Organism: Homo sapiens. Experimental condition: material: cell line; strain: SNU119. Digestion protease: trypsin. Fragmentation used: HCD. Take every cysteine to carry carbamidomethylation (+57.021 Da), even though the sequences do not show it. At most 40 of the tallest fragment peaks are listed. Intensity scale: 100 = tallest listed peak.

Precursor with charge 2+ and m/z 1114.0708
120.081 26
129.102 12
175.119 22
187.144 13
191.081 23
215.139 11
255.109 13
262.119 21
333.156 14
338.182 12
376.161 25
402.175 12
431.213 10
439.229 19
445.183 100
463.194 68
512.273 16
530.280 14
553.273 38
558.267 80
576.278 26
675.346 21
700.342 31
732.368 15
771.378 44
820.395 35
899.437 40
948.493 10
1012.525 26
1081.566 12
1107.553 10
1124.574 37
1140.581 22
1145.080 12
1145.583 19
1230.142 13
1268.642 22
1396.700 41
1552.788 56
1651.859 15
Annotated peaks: 120.081 [imm. F], 175.119 [y1], 191.081 [b1], 262.119 [b2], 333.156 [internal AFN], 338.182 [y2], 376.161 [b3], 439.229 [y3], 445.183 [b4-H2O], 463.194 [b4], 553.273 [y4], 558.267 [b5-H2O], 576.278 [b5], 675.346 [b6], 700.342 [y5], 732.368 [b7], 771.378 [y6], 899.437 [y7], 1012.525 [y8], 1140.581 [y9], 1268.642 [y10], 1396.700 [y11], 1552.788 [y13], 1651.859 [y14]
Hits:
- [Carbamyl]-FANSLVGVQQQLQAFNTYR - confident, 99%
Chemical formula: C99H151N29O30
Theoretical neutral mass: 2226.1182 Da
Error: +4.0 ppm
Explained intensity: 76%
Bonds covered: 18 of 18
Protein: Spectrin beta chain, non-erythrocytic 1 (SPTBN1, Q01082)
Location: 330-348
Protein's organism: Homo sapiens
Neutral mass: 2226.127 Da
Order not shown by the fragments: none